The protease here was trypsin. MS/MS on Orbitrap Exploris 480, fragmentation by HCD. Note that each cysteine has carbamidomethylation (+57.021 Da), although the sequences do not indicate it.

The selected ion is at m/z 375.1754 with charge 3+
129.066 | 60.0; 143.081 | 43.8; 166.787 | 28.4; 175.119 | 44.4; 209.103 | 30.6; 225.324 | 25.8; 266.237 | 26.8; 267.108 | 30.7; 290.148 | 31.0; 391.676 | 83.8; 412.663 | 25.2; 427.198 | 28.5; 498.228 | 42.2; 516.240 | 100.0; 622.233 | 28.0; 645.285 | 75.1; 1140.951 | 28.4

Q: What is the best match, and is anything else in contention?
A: GAAAAHEPEDR (high, 99%)

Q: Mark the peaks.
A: 516.240 = y4, 391.676 = y6^2, 645.285 = y5, 129.066 = b2, 175.119 = y1, 143.081 = internal AA, 498.228 = y9^2, 290.148 = y2, 267.108 = internal HE, 209.103 = internal AH, 427.198 = y7^2

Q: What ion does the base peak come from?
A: At m/z 516.240 the ion is y4, which denotes the last 4 residues (PEDR), charge 1+.

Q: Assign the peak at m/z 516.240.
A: m/z 516.240 is assigned as y4, that is, the last 4 residues (PEDR), charge 1+.

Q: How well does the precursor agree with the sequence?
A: Calc. m/z 375.1757, error -0.9 ppm.

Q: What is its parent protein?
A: Ribonuclease H (BV898_16291, A0A9X6RKZ7, Hypsibius exemplaris), residues 65 to 75.